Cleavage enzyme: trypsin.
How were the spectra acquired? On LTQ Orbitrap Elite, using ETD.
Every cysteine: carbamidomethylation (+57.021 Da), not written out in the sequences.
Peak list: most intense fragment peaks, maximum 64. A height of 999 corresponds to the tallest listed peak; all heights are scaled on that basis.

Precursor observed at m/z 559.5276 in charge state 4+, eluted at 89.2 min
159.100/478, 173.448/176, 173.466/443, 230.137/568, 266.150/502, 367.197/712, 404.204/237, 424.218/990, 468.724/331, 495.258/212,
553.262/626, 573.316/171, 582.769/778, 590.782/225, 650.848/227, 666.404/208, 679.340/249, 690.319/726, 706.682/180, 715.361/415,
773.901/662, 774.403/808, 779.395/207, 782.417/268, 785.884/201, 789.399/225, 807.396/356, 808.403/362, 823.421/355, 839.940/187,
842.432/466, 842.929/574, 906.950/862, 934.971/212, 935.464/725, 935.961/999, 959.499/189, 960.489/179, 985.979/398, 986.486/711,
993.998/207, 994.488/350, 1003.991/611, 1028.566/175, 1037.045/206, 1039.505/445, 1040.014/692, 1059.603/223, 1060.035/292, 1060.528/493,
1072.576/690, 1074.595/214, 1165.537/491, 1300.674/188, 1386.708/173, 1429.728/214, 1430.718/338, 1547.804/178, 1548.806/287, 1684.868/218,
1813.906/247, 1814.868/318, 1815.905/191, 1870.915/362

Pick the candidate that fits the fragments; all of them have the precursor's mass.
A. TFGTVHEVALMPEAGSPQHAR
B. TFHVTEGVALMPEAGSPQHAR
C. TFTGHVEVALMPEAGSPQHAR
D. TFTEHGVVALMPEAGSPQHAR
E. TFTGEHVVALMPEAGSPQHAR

TFTGEHVVALMPEAGSPQHAR (E). Compare the matched c and z ions: 25 for A, 23 for B, 25 for C, 25 for D and 29 for E.

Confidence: 0.99
Assignments: 159.10 is z1; 230.14 is z2; 266.15 is c2; 367.20 is c3; 404.20 is z8++; 424.22 is c4; 468.72 is z9++; 495.26 is z4; 553.26 is c5; 582.77 is z11++; 650.85 is c12++; 679.34 is z6; 690.32 is c6; 706.68 is z20+++; 715.36 is c13++; 773.90 is z15++; 774.40 is z15++ 13C; 779.40 is c15++; 789.40 is c7; 807.40 is z8; 808.40 is z8+H; 823.42 is y8; 842.43 is z16++; 842.93 is z16++ 13C; 906.95 is z17++; 935.46 is c18++; 935.96 is c18++ 13C; 959.50 is c9; 985.98 is z19++; 986.49 is z19++ 13C; 1003.99 is c19++; 1039.51 is c20++; 1040.01 is c20++ 13C; 1072.58 is c10; 1165.54 is z11+H; 1300.67 is c12; 1429.73 is c13; 1547.80 is z15+H; 1548.81 is z15+H 13C; 1684.87 is z16+H; 1813.91 is z17+H; 1870.92 is z18+H